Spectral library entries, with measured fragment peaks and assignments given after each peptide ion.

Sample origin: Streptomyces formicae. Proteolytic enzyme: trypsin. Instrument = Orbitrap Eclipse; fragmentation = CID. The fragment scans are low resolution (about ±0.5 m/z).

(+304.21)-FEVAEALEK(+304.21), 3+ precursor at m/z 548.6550
243.1 : 21
281.6 : 11
314.2 : 12
338.3 : 11
347.2 : 61 <y3(2+)>
347.8 : 17
373.7 : 10
376.2 : 29 <b4(2+)>
382.7 : 29 <y4(2+)>
383.2 : 13
388.3 : 29
440.7 : 159 <b5(2+)>
441.3 : 44
450.5 : 19
451.0 : 17
451.4 : 587 <y1>
452.3 : 59 <b1>
475.7 : 24
476.3 : 718 <b6(2+)>
476.8 : 182
477.3 : 18
488.3 : 10
530.3 : 13
532.2 : 36
532.9 : 1000
533.4 : 244
562.4 : 54 <y2-18>
579.3 : 20
580.3 : 634 <y2>
581.3 : 104
596.8 : 24 <y8(2+)>
597.3 : 418
597.9 : 200
598.5 : 11
680.4 : 15
693.5 : 91 <y3>
694.5 : 17 <y3+i>
751.5 : 27 <b4>
764.5 : 15
880.5 : 61 <b5>
881.4 : 16 <b5+i>
951.5 : 156 <b6>
952.6 : 45 <b6+i>
Posterior probability: 0.99